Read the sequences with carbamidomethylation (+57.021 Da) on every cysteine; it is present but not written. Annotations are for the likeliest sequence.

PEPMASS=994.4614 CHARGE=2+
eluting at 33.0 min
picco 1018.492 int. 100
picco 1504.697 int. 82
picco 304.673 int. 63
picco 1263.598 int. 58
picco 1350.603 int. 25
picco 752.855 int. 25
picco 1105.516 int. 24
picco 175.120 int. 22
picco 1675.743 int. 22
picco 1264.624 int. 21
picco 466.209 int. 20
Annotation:
175.12,y_1
1018.49,y_8
1105.52,y_9
1263.60,y_11
1350.60,y_12
1504.70,y_14
752.86,y_14^2
1675.74,y_17
466.21,b_7-18
Likeliest peptide: GPSAGGGPGSGTSPQVEW[Dioxidation]TAR, probability 35%

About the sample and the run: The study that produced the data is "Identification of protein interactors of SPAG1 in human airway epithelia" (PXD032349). The biological source of the sample is Homo sapiens. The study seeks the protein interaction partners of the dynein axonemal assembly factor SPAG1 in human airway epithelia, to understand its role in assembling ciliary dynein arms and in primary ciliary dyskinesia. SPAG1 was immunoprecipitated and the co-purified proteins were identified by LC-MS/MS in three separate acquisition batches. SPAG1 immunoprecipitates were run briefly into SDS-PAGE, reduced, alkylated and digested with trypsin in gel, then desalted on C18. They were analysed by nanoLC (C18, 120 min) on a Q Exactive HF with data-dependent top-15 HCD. The proteins underwent trypsin digestion. For these measurements the instrument was Q Exactive HF and fragmentation was done by HCD.